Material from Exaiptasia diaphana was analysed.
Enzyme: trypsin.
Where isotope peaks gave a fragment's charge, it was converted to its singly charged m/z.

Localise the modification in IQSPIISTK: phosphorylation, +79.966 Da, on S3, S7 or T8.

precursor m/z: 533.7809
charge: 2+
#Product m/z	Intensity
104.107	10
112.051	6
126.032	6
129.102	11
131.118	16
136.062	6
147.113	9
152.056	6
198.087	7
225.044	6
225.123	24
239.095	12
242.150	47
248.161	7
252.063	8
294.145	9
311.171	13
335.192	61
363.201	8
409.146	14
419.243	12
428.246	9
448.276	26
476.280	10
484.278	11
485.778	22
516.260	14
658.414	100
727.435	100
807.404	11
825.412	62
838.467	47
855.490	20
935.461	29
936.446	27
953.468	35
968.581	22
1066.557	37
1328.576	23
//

It is S3, and not S7, that fits y3 at 335.192, y4 at 448.276 and y6 at 658.414. Modification at S3 explains y3 at 335.192, y4 at 448.276 and y6 at 658.414; modification at T8 does not. Modification site S3, peptide IQS[Phospho]PIISTK.

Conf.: secure
Fragment assignments:
147.113  y1 +K
248.161  y2 +T
335.192  y3 +S
448.276  y4 +I
658.414  y6 +PI
825.412  y7 +S[Phospho]
953.468  y8 +Q
242.150  b2 +IQ
409.146  b3 +S[Phospho]
129.102  y1-H2O
727.435  y7-H3PO4
807.404  y7-H2O
855.490  y8-H3PO4
935.461  y8-H2O
936.446  y8-NH3
428.246  y8-H3PO4²⁺
225.123  b2-NH3
311.171  b3-H3PO4
1066.557  precursor